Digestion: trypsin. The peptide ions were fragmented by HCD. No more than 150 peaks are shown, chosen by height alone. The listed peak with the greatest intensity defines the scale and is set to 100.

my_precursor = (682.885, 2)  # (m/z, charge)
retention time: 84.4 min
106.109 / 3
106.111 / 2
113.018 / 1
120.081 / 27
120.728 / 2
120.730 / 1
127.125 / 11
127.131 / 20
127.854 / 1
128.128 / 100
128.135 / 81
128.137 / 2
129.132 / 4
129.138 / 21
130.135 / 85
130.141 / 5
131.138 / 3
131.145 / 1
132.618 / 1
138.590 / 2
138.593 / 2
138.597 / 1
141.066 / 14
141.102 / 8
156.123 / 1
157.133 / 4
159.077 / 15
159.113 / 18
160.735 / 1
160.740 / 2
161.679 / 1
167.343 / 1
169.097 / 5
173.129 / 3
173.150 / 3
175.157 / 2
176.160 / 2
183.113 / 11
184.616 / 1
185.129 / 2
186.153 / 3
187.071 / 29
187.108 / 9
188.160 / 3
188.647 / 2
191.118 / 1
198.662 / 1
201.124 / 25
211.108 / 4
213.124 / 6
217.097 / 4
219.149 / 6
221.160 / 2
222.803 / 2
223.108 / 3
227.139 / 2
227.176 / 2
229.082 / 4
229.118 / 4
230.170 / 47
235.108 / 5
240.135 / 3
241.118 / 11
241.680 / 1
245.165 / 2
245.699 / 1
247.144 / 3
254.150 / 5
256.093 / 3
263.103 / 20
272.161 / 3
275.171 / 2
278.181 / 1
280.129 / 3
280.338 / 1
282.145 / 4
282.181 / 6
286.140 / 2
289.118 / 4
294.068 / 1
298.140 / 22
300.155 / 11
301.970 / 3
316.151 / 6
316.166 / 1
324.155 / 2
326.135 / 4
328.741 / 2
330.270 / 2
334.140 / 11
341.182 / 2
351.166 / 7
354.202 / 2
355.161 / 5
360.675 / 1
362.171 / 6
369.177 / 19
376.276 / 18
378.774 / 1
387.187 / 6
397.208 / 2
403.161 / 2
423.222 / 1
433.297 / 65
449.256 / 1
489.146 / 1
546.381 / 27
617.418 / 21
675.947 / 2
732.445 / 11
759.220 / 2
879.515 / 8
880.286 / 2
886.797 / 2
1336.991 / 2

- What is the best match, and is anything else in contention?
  {"ADLSVFDALGK[TMT6plex]": "confident, 99%"}

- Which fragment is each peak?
  y1+ (376.28) | y2+ (433.30) | y3+ (546.38) | y4+ (617.42) | y5+ (732.45) | y6+ (879.52) | b2+ (187.07) | b3+ (300.16) | b4+ (387.19) | b3-H2O+ (282.15) | b4-H2O+ (369.18) | a2+ (159.08) | a3+ (272.16) | int AL-CO (157.13) | int SV-CO (159.11) | int SV-H2O (169.10) | int LS-CO (173.13) | int LS-H2O (183.11) | int AL (185.13) | int SV (187.11) | int LS (201.12) | int VF-CO (219.15) | int DL (229.12) | int FD-CO (235.11) | int VF (247.14) | int FD (263.10) | int DLS-H2O (298.14) | int DLS (316.15) | int FDA (334.14) | int VFD (362.17) | imm. F (120.08) | whole tag (230.17) | reporter ion (127.13) | reporter ion (127.13) | reporter ion (128.13) | reporter ion (128.14) | reporter ion (128.14) | reporter ion (129.13) | reporter ion (129.14) | reporter ion (130.14) | reporter ion (130.14) | reporter ion (131.14) | reporter ion (131.15)

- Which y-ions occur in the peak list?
  y1, y2, y3, y4, y5 and y6.

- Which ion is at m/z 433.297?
  That peak, m/z 433.297, is y2+: the last 2 residues (GK), charge 1+.

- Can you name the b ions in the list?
  b2, b3 and b4.